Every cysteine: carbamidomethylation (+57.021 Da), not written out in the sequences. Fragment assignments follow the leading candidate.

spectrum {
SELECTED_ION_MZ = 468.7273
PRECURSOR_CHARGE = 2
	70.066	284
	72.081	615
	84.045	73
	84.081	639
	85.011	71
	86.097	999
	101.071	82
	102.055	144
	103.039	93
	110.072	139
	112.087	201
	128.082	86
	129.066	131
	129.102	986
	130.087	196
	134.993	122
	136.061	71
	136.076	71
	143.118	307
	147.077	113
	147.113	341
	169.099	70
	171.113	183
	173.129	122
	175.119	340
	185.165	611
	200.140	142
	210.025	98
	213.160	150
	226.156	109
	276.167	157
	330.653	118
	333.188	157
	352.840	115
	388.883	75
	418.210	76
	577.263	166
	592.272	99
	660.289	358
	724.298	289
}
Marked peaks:
y1+: 175.119
y2+: 276.167
y3+: 333.188
y5+: 577.263
y6+: 724.298
b2+: 213.160
a2+: 185.165
imm(V): 72.081
imm(E-H2O): 84.045
imm(L/I): 86.097
imm(E): 102.055
imm(R-NH3): 112.087
Candidates:
1. IVM[Oxidation]EDGTR | confident, 99%
PTMs: oxidation on M3 | Formula: C37H65N11O15S | Mass error: +1.9 ppm | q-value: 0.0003

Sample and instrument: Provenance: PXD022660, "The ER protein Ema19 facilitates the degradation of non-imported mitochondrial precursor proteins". The study covers Chlamydomonas reinhardtii and Saccharomyces cerevisiae. Experimental condition: material: cell lysate; medium: full medium with 2% glucose; extract: GFP-Trap co-immunoprecipitation, on-bead tryptic digest. Protein cleavage by trypsin. Acquired on Q Exactive HF. Where isotope peaks gave a fragment's charge, it was converted to its singly charged m/z.